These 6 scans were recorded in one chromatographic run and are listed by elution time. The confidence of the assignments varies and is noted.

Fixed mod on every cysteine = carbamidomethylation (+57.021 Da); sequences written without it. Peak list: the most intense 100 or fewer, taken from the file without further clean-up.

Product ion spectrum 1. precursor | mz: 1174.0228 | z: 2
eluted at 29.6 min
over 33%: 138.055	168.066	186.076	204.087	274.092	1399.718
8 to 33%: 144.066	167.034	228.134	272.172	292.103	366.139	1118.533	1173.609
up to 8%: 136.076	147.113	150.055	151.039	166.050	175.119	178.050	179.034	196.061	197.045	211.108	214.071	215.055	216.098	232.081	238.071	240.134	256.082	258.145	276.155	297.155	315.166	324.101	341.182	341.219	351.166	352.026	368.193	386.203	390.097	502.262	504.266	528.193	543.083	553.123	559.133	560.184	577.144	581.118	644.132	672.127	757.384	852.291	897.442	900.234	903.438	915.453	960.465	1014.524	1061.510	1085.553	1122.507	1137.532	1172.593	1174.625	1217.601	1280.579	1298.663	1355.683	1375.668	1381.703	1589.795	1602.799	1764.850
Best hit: VQSAVGTGPTTEPR with O-linked sugar of composition HexNAc1Hex1NeuAc2 (+947.323 Da) (unlocalised) (probable)
Matched peaks: HexNAc fragment oxonium = 138.055 | HexNAc fragment oxonium = 144.066 | HexNAc-2H2O oxonium = 168.066 | y1 = 175.119 | HexNAc-H2O oxonium = 186.076 | HexNAc oxonium = 204.087 | b2-NH3 = 211.108 | internal QS = 216.098 | b2 = 228.134 | internal SAV-H2O = 240.134 | internal SAV = 258.145 | y2 = 272.172 | NeuAc-H2O oxonium = 274.092 | NeuAc oxonium = 292.103 | b3-H2O = 297.155 | b3 = 315.166 | HexHexNAc oxonium = 366.139 | b4-H2O = 368.193 | b4 = 386.203 | y4 = 502.262 | y7 = 757.384 | y9-H2O = 897.442 | y9 = 915.453 | y10 = 1014.524 | y11 = 1085.553 | Y0 = 1399.718 | Y1 = 1602.799

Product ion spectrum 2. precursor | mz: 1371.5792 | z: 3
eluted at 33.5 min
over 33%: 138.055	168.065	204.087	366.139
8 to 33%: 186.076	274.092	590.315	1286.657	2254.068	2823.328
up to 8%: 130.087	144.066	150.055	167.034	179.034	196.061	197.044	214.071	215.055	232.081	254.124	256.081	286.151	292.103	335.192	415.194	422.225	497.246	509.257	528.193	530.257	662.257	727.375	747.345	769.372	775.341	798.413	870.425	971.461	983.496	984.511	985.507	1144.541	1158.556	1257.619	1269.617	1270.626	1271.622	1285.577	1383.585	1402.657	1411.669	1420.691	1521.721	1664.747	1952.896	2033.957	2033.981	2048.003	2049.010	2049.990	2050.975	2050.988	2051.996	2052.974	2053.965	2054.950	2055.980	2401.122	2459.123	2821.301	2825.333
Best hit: SSLNQTYICSVAHPASSTK plus an N-glycan near 2061 Da; its composition is open, taking the precursor as the M+1 isotope peak (probable)
Matched peaks: HexNAc fragment oxonium = 138.055 | HexNAc fragment oxonium = 144.066 | HexNAc-2H2O oxonium = 168.065 | HexNAc-H2O oxonium = 186.076 | HexNAc oxonium = 204.087 | HexHexNAc oxonium = 366.139 | y4 = 422.225 | Hex2HexNAc oxonium = 528.193 | y6 = 590.315 | y7 = 727.375 | y8 = 798.413 | y10 = 984.511 | y10 iso1 = 985.507 | y11 = 1144.541 | y12 = 1257.619 | y13 = 1420.691 | Y0 = 2050.988 | Y0 iso1 = 2051.996 | Y1 = 2254.068

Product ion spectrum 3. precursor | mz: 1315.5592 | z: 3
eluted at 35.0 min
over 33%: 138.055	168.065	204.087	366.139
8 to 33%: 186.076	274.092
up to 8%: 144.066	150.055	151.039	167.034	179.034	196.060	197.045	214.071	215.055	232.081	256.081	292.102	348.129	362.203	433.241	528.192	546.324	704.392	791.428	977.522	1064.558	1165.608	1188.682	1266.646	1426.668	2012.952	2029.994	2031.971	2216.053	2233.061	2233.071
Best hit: VKDFN(+1913.68)CTTSSVSSALANTK isolated at M+1 (probable)
PTMs: an N-glycan of composition HexNAc4Hex5NeuAc1 on N5
Formula: C157H259N29O85S
Matched intensity: 91%
Source protein: Histidine-rich glycoprotein (hrg, A0A915VF08)
Organism: Equus caballus
Residues whose order the peaks leave open: V1-N5, S10-V11, S13-L15, N17-K19
Matched peaks: HexNAc fragment oxonium = 138.055 | HexNAc fragment oxonium = 144.066 | HexNAc-2H2O oxonium = 168.065 | HexNAc-H2O oxonium = 186.076 | HexNAc oxonium = 204.087 | NeuAc-H2O oxonium = 274.092 | NeuAc oxonium = 292.102 | y3 = 362.203 | HexHexNAc oxonium = 366.139 | y4 = 433.241 | Hex2HexNAc oxonium = 528.192 | y7 = 704.392 | y8 = 791.428 | y10 = 977.522 | y11 = 1064.558 | y13 = 1266.646 | y14 = 1426.668 | Y0 = 2029.994 | Y1 = 2233.061

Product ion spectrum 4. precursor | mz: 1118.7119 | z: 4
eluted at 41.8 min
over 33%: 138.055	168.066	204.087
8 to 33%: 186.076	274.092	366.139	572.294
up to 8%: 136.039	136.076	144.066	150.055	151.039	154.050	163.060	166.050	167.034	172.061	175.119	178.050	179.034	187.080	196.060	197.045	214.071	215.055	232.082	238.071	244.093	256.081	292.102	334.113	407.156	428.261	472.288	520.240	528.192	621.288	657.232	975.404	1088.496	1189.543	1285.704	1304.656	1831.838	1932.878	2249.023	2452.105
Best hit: DQYITPENVTIQCDPHYR carrying about 2223 Da of N-glycan of unsettled composition (probable)
Matched peaks: HexNAc fragment oxonium = 138.055 | HexNAc fragment oxonium = 144.066 | HexNAc-2H2O oxonium = 168.066 | y1 = 175.119 | HexNAc-H2O oxonium = 186.076 | HexNAc-H2O oxonium iso1 = 187.080 | HexNAc oxonium = 204.087 | b2 = 244.093 | HexHexNAc oxonium = 366.139 | b3 = 407.156 | b4 = 520.240 | Hex2HexNAc oxonium = 528.192 | y4 = 572.294 | b5 = 621.288 | y7 = 975.404 | y9 = 1189.543 | Y0 = 2249.023 | Y1 = 2452.105

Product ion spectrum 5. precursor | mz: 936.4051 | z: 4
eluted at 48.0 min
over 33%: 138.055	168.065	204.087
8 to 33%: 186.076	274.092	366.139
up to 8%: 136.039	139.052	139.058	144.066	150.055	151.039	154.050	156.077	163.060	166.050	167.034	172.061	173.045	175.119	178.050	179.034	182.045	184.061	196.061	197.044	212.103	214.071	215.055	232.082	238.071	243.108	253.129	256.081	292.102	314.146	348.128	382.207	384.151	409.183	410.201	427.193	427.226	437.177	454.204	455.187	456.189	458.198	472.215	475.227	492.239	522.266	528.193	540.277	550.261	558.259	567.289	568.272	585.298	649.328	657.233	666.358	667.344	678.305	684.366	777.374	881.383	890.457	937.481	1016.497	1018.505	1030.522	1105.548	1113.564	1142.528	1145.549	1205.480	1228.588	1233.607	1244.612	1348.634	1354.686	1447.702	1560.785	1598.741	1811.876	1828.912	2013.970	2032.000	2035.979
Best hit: unknown

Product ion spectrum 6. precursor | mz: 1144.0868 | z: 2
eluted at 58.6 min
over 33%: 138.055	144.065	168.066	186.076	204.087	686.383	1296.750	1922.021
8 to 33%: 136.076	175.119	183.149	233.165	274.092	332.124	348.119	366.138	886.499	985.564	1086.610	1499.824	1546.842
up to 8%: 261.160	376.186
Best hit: LFDSYPITVTVPEVVSR with O-linked sugar of composition HexNAc1Hex1 (+365.132 Da); the site is not settled (probable)
Matched peaks: immonium Y = 136.076 | HexNAc fragment oxonium = 138.055 | HexNAc fragment oxonium = 144.065 | HexNAc-2H2O oxonium = 168.066 | y1 = 175.119 | HexNAc-H2O oxonium = 186.076 | HexNAc oxonium = 204.087 | a2 = 233.165 | b2 = 261.160 | HexHexNAc oxonium = 366.138 | b3 = 376.186 | y6 = 686.383 | y8 = 886.499 | y9 = 985.564 | y10 = 1086.610 | y12 = 1296.750 | y14 = 1546.842 | Y0 = 1922.021

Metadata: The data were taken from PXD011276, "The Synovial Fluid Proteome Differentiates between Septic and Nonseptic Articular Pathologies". Sample origin: Equus caballus. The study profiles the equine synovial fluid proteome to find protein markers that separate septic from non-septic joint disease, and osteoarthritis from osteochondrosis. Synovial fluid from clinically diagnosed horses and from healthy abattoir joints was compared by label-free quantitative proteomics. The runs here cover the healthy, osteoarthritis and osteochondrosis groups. Conditions of this sample: material: synovial fluid; health: osteochondrosis; extract: ProteoMiner low-abundance protein enrichment, on-bead tryptic digest. Digestion enzyme: trypsin. What were the spectra measured on? Q Exactive.